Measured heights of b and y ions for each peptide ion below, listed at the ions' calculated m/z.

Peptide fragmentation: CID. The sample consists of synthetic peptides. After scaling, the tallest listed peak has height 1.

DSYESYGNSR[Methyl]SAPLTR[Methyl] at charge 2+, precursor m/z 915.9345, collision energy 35
500.3191 | 0.050 = y4
571.3562 | 0.030 = y5
658.3882 | 0.080 = y6
668.8521 | 0.200 = y12²⁺
858.4210 | 1.000 = y15²⁺
1173.4807 | 0.020 = b10
1260.5127 | 0.020 = b11
1331.5498 | 0.050 = b12
1541.6866 | 0.010 = b14
1642.7344 | 0.040 = b15

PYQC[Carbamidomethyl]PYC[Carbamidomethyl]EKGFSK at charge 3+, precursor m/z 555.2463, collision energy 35
191.1103 | 0.013 = y3²⁺
219.6210 | 0.013 = y4²⁺
234.1448 | 0.120 = y2
261.1234 | 0.267 = b2
283.6685 | 0.027 = y5²⁺
348.1898 | 0.027 = y6²⁺
381.2133 | 0.147 = y3
389.1819 | 0.213 = b3
428.2051 | 0.080 = y7²⁺
438.2347 | 0.173 = y4
509.7368 | 0.080 = y8²⁺
549.2126 | 0.360 = b4
558.2631 | 0.027 = y9²⁺
566.3297 | 0.080 = y5
613.7521 | 0.040 = b9²⁺
638.2784 | 0.747 = y10²⁺
642.2628 | 0.027 = b10²⁺
646.2654 | 0.093 = b5
695.3723 | 0.200 = y6
702.3077 | 0.920 = y11²⁺
715.7970 | 0.040 = b11²⁺
759.3130 | 0.040 = b12²⁺
783.8394 | 1.000 = y12²⁺
809.3287 | 0.093 = b6
855.4029 | 0.187 = y7
969.3593 | 0.053 = b7
1018.4662 | 0.027 = y8
1098.4020 | 0.027 = b8
1115.5190 | 0.147 = y9
1275.5497 | 0.027 = y10

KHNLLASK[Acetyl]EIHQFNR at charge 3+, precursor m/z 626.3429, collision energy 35
266.1612 | 0.038 = b2
351.1775 | 0.077 = y5²⁺
407.7196 | 0.115 = y6²⁺
436.2303 | 0.115 = y3
472.2408 | 0.038 = y7²⁺
493.2881 | 0.077 = b4
532.2984 | 0.154 = b9²⁺
557.2936 | 0.115 = y8²⁺
564.2889 | 0.231 = y4
588.8404 | 0.154 = b10²⁺
600.8096 | 0.192 = y9²⁺
606.3722 | 0.115 = b5
636.3282 | 0.115 = y10²⁺
657.3699 | 0.115 = b11²⁺
677.4093 | 0.077 = b6
692.8702 | 0.308 = y11²⁺
701.3478 | 0.231 = y5
721.3992 | 0.077 = b12²⁺
749.4122 | 0.308 = y12²⁺
794.9333 | 0.038 = b13²⁺
806.4337 | 1.000 = y13²⁺
814.4318 | 0.115 = y6
851.9548 | 0.115 = b14²⁺
874.9632 | 0.615 = y14²⁺
934.5469 | 0.038 = b8
943.4744 | 0.038 = y7
1063.5895 | 0.038 = b9

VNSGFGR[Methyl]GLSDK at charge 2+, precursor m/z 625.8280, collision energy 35
214.1186 | 0.090 = b2
262.1397 | 0.090 = y2
301.1506 | 0.030 = b3
349.1718 | 0.200 = y3
358.1721 | 0.010 = b4
373.7114 | 0.020 = y7²⁺
447.2456 | 0.030 = y8²⁺
451.7458 | 0.020 = b9²⁺
462.2558 | 0.040 = y4
475.7563 | 0.130 = y9²⁺
495.2618 | 0.020 = b10²⁺
505.2405 | 0.010 = b5
519.2773 | 1.000 = y5
552.7753 | 0.050 = b11²⁺
562.2620 | 0.030 = b6
576.2938 | 0.730 = y11²⁺
689.3940 | 0.070 = y6
732.3787 | 0.100 = b7
746.4155 | 0.320 = y7
789.4002 | 0.040 = b8
893.4839 | 0.120 = y8
902.4843 | 0.380 = b9
950.5054 | 0.230 = y9
989.5163 | 0.270 = b10
1037.5375 | 0.400 = y10
1104.5432 | 0.640 = b11
1151.5803 | 0.040 = y11